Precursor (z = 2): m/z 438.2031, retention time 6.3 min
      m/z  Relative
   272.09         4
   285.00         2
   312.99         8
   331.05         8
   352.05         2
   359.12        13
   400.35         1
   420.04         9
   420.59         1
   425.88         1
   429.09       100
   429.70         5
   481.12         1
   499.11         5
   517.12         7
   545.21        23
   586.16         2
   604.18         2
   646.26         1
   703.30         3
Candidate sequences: {"GDGTWSPR": "99%"}
Mods: none | Calculated mass: 874.3933 Da | Share of listed intensity explained: 89% | Backbone bonds with an ion: 4 of 7 | Peptide ends: one end was not made by the enzyme
Ions assigned: 272.09 (y2), 312.99 (b4-18), 331.05 (b4), 352.05 (y6^2), 359.12 (y3), 429.09 (precursor-18^2), 499.11 (b5-18), 517.12 (b5), 545.21 (y4), 586.16 (b6-18), 604.18 (b6), 703.30 (y6)

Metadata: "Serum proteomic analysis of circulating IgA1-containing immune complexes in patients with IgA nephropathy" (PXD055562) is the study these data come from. The sample was taken from Homo sapiens. Cleaved with trypsin. The instrument in this experiment was LTQ Orbitrap Velos. Fragment masses are of low resolution, good to about 0.5 m/z.